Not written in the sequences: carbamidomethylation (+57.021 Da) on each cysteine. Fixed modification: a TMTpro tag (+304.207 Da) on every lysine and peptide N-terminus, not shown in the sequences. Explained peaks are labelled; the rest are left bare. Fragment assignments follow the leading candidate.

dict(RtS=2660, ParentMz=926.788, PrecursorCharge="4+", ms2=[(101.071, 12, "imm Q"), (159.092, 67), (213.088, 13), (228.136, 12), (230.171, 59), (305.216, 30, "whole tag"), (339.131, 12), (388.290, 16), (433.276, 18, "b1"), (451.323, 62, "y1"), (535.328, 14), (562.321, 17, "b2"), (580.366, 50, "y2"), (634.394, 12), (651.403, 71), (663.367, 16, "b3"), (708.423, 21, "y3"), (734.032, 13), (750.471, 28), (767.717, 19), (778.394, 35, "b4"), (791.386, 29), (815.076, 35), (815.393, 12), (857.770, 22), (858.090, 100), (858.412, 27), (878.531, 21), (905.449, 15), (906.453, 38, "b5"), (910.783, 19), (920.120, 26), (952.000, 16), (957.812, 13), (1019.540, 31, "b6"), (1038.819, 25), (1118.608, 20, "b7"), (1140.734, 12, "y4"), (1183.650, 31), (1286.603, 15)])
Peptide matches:
#1 QETDQLVSNLKEENTLLKQEK [very strong, 99%]
Mods: only the fixed ones; Elemental formula: C137[13C]28H279N33[15N]8O52; Calculated mass: 3703.1150 Da; Intensity explained: 33%; Organism: Mus musculus; Measured neutral mass: 3703.123 Da; Stretches of unproven order: S8-L17

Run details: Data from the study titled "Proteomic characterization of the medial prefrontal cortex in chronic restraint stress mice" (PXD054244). Species of origin: Mus musculus. Experimental condition: material: medial prefrontal cortex. The digesting enzyme was trypsin. For these measurements the instrument was Orbitrap Fusion Lumos.